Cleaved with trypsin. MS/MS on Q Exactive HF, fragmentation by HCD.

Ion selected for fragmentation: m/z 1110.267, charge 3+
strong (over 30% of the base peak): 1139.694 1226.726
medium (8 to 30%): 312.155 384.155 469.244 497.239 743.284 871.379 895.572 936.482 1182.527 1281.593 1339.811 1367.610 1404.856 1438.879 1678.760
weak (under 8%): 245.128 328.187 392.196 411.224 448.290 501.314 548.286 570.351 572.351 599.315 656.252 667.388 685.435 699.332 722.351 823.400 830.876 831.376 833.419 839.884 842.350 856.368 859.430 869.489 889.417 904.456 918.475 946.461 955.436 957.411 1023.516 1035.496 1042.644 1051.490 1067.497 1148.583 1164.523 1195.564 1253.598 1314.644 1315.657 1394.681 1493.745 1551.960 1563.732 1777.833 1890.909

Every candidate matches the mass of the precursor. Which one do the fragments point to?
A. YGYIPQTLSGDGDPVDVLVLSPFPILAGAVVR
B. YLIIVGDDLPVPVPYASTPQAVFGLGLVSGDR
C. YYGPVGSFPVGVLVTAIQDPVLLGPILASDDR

YGYIPQTLSGDGDPVDVLVLSPFPILAGAVVR, choice A.

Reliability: high, 99%
Interpreted peaks: int. PF at 245.128, int. DPV at 312.155, int. DVL at 328.187, b3 at 384.155, int. PVDV at 411.224, y9 2+ at 448.290, a4 at 469.244, b4 at 497.239, y5 at 501.314, y11 2+ at 570.351, y6 at 572.351, y7 at 685.435, b6 at 722.351, b7 at 823.400, y9 at 895.572, b8-H2O at 918.475, b8 at 936.482, b9 at 1023.516, y10 at 1042.644, y11 at 1139.694, b11 at 1195.564, y12 at 1226.726, y13 at 1339.811, b13 at 1367.610, y14 at 1438.879, y15 at 1551.960, b15 at 1563.732, b16 at 1678.760, b17 at 1777.833, b18 at 1890.909